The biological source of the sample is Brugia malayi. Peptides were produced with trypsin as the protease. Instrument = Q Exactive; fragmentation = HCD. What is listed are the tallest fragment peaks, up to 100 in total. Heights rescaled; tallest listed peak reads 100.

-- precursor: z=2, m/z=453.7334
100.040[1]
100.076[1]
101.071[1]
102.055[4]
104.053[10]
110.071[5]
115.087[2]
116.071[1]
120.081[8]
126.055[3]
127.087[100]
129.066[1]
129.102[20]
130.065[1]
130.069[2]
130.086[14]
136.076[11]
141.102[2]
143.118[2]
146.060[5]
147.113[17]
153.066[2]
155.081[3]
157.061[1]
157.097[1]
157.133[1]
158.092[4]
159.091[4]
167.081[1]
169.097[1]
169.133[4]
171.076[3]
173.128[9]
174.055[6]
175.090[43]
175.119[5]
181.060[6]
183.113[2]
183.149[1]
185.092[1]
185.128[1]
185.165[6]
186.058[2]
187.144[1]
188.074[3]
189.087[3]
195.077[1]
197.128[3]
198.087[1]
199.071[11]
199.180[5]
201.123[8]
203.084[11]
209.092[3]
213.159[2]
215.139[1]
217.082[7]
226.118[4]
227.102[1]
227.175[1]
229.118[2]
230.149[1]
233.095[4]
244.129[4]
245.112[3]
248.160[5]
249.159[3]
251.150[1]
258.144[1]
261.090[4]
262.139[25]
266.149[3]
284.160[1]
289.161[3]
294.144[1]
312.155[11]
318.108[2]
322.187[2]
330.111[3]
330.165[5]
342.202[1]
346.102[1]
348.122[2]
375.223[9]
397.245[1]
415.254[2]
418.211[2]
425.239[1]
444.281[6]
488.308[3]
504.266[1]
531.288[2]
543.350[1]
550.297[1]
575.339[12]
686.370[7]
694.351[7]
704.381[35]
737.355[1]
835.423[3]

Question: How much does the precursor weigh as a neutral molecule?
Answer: A neutral mass of 905.452 Da follows from (m/z − 1.00728) × 2.

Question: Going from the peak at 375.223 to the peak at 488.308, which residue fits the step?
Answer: It works out to 113.085, which fits leucine or isoleucine (L/I) (residue mass 113.084).

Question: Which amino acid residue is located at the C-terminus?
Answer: Residue: lysine (K).

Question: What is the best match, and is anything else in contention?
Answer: AMESLIDK
Chance of being right: 99%

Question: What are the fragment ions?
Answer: 175.090 [a2] | 704.381 [y6] | 262.139 [y2] | 129.102 [y1-H2O] | 147.113 [y1] | 130.086 [y1-NH3] | 575.339 [y5] | 312.155 [int. ESL-H2O] | 203.084 [b2] | 104.053 [imm(M)] | 375.223 [y3] | 686.370 [y6-H2O] | 330.165 [int. ESL] | 102.055 [imm(E)] | 244.129 [y2-H2O] | 835.423 [y7] | 245.112 [y2-NH3] | 330.111 [int. MES-H2O] | 488.308 [y4] | 418.211 [y7++] | 348.122 [int. MES] | 342.202 [int. LID]

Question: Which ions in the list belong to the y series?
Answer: y1, y2, y3, y4, y5, y6 and y7.